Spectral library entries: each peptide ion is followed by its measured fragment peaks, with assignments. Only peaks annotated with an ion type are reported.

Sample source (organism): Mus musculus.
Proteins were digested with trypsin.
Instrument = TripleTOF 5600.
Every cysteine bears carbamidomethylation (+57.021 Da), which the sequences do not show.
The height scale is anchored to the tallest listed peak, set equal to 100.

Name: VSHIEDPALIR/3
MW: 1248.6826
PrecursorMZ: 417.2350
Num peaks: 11
175.122 9 y1
288.199 20 y2
324.167 16 b3
384.264 5 y3-NH3
401.289 100 y3
472.331 30 y4
566.290 10 b5
569.381 23 y5
681.322 56 b6
849.424 7 b8
1150.621 9 y10
ID confidence: almost certain, 99%

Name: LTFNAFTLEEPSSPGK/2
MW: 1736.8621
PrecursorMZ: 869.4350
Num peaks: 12
301.185 87 y3
344.203 25 b3-H2O
530.265 38 b5-NH3
547.297 25 b5
694.360 50 b6
701.339 38 y7
830.373 100 y8
943.470 74 y9
1026.505 25 y10-H2O
1191.566 87 y11
1262.624 79 y12
1376.671 88 y13
ID confidence: almost certain, 99%

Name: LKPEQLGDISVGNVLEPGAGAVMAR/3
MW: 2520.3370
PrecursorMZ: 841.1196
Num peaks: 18
175.119 4 y1
242.184 9 b2
596.341 6 b5
676.377 6 b13(2+)
732.391 22 y8
829.432 100 y9
881.486 14 b8
940.470 12 y10-H2O
958.478 32 y10
994.549 6 b9
1071.571 38 y11
1081.593 6 b10
1162.647 6 b11-H2O
1180.672 10 b11
1351.729 14 b13
1450.775 13 b14
1563.865 8 b15
1692.904 6 b16
ID confidence: almost certain, 99%